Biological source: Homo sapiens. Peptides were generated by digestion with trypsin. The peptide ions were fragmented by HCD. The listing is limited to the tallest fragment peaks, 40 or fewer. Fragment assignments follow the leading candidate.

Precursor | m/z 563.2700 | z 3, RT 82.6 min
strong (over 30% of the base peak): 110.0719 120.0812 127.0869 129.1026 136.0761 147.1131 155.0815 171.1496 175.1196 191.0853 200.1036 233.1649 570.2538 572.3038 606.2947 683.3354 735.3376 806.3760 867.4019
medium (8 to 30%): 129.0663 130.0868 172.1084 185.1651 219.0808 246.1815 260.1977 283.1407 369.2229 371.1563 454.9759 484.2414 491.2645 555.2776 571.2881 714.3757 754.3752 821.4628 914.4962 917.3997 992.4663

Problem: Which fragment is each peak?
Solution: 806.3760 y(7) | 683.3354 b(7) | 129.1026 y(1)-H2O | 147.1131 y(1) | 735.3376 y(6) | 606.2947 y(5) | 570.2538 PGTDAQ internal | 555.2776 b(6) | 484.2414 b(5) | 491.2645 y(4) | 754.3752 b(8) | 130.0868 y(1)-NH3 | 371.1563 PGTD internal | 917.3997 y(8)-NH3 | 246.1815 y(2)

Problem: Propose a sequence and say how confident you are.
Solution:
- IPGTDAQAQAEDMNVK [99%]

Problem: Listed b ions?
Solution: b5, b6, b7 and b8.

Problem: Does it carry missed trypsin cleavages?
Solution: There are none.